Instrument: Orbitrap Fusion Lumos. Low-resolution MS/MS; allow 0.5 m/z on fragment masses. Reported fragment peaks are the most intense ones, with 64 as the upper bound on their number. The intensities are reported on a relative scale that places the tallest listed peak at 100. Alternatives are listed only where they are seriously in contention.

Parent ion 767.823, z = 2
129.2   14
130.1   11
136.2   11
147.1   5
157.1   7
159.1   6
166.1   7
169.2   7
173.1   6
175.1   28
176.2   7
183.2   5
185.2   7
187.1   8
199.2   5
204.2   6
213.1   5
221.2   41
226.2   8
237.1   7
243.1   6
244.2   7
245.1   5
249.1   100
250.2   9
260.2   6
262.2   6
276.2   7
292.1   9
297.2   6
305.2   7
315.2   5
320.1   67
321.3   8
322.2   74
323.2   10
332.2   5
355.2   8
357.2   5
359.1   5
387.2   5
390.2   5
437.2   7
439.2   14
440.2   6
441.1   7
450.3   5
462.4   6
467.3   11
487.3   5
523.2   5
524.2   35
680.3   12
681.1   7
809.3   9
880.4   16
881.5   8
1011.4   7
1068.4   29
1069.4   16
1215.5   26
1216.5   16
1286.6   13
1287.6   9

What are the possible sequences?
(-nh3)-QHAFGMAENEDFR, 0.99

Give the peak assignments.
{"y1-H2O": 157.1, "y1": 175.1, "a2": 221.2, "b2": 249.1, "a3": 292.1, "y2-NH3": 305.2, "b3": 320.1, "y2": 322.2, "y3": 437.2, "a4": 439.2, "b4-NH3": 450.3, "b4": 467.3, "b5": 524.2, "y5": 680.3, "y6": 809.3, "y7": 880.4, "y7 M+1": 881.5, "y8": 1011.4, "y9": 1068.4, "y9 M+1": 1069.4, "y10": 1215.5, "y10 M+1": 1216.5, "y11": 1286.6, "y11 M+1": 1287.6}

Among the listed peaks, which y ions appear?
y1, y2, y3, y5, y6, y7, y8, y9, y10 and y11.

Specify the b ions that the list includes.
b2, b3, b4 and b5.

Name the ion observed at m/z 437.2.
m/z 437.2 corresponds to y3, i.e. the last 3 residues (DFR), charge 1+.

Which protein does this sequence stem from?
Synapsin-2 (Syn2, Q64332), residues 188 to 200.